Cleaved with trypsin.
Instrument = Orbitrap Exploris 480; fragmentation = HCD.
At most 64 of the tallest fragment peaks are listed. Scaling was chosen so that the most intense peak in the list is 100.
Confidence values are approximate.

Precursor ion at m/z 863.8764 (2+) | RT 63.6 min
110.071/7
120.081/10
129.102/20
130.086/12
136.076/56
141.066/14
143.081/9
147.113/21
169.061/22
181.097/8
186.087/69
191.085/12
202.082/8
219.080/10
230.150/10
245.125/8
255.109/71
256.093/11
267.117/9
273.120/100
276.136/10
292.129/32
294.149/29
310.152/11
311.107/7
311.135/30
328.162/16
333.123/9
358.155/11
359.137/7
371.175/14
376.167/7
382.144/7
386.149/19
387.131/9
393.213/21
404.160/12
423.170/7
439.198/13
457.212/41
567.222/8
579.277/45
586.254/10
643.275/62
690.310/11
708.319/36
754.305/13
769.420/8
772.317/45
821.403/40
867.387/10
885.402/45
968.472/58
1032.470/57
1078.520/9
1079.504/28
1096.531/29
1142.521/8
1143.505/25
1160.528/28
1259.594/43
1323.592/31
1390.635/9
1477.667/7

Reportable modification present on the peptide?
Yes. Modification entry: oxidation on M13.

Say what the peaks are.
147.113 y1 +K
294.149 y2 +M(ox)
457.212 y3 +Y
586.254 y4 +E
643.275 y5 +G
772.317 y6 +E
885.402 y7 +L
1032.470 y8 +F
1160.528 y9 +Q
1323.592 y10 +Y
186.087 b2 +AN
273.120 b3 +S
404.160 b4 +M
567.222 b5 +Y
129.102 y1-H2O
130.086 y1-NH3
230.150 y2-CH4SO
276.136 y2-H2O
393.213 y3-CH4SO
439.198 y3-H2O
579.277 y5-CH4SO
708.319 y6-CH4SO
754.305 y6-H2O
821.403 y7-CH4SO
867.387 y7-H2O
968.472 y8-CH4SO
1096.531 y9-CH4SO
1142.521 y9-H2O
1143.505 y9-NH3
1259.594 y10-CH4SO
1390.635 y11-CH4SO
1477.667 y12-CH4SO
169.061 b2-NH3
255.109 b3-H2O
256.093 b3-NH3
386.149 b4-H2O
387.131 b4-NH3
245.125 a3
376.167 a4
191.085 SM-CO internal
202.082 NS internal
219.080 SM internal
292.129 YQ internal
311.107 YM(ox) internal
333.123 NSM internal
382.144 SMY internal
423.170 MYQ internal
120.081 imm. F
136.076 imm. Y

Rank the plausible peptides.
ANSMYQFLEGEYM(ox)K
Conf.: 99%
Other contenders: none

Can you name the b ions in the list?
b2, b3, b4 and b5.

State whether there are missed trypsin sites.
Missed cleavages: none.

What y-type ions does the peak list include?
y1, y2, y3, y4, y5, y6, y7, y8, y9 and y10.